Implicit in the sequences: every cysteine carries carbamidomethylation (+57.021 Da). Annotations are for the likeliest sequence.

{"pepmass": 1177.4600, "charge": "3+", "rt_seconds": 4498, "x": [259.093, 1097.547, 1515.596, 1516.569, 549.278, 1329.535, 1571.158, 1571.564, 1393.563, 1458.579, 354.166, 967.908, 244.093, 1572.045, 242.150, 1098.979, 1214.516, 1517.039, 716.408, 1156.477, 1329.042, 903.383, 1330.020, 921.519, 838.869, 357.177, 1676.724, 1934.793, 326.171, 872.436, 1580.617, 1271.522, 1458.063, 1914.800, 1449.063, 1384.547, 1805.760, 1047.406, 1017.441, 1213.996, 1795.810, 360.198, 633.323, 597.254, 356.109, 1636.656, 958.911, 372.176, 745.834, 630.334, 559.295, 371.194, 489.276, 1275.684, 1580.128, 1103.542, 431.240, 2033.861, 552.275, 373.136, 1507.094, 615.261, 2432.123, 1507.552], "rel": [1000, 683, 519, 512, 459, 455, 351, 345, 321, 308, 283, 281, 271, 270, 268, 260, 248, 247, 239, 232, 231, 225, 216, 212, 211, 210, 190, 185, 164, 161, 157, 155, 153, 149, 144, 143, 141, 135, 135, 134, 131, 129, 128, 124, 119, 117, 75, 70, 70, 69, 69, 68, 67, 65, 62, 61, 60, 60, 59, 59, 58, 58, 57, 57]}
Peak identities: 1636.656: y28^2, 259.093: b2 +EE, 372.176: b3 +I, 615.261: b5 +QD, 1507.552: y26-17^2, 1571.564: y27-17^2, 354.166: b3-18, 597.254: b5-18
Suggested sequence: EEIQDEEDDDDYVEEGEEEEEEEEGGLRGE, uncertain, 60%
Precursor neutral mass: 3529.358 Da

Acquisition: Sampled organism(s): Homo sapiens. Sample details: material: erythroid cells differentiated from umbilical cord blood; fraction: SCX fraction 2; method: label-free, Q Exactive. For these spectra the fragmentation method was HCD.